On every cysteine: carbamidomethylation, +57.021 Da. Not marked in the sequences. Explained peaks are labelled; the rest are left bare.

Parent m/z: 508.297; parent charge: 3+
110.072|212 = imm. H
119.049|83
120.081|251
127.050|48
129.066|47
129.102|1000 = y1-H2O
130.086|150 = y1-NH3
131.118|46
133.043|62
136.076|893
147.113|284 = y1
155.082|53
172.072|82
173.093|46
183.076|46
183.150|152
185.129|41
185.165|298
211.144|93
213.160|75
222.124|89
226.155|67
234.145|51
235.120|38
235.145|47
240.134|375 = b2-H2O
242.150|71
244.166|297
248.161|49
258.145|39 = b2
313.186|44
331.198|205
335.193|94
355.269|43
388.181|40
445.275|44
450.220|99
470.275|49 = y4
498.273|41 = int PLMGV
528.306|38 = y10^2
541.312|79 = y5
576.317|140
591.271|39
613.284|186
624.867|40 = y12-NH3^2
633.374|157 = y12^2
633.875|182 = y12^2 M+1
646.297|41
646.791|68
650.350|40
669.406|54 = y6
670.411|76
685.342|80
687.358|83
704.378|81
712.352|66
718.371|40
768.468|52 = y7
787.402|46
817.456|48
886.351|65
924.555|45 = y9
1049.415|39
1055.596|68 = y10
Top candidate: EKPLMGVVKAVSHK 0.99
Modifications: none
Formula: C68H119N19O18S
Monoisotopic mass: 1521.8701 Da
Share of listed intensity explained: 38%
Taxon: Helicobacter pylori

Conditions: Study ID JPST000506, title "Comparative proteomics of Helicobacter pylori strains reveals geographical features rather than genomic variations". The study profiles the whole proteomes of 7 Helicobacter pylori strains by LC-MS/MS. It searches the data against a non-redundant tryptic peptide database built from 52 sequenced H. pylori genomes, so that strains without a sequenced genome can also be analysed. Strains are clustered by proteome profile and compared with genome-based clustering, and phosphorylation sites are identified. Sample details: organism: Helicobacter pylori. The protease here was trypsin.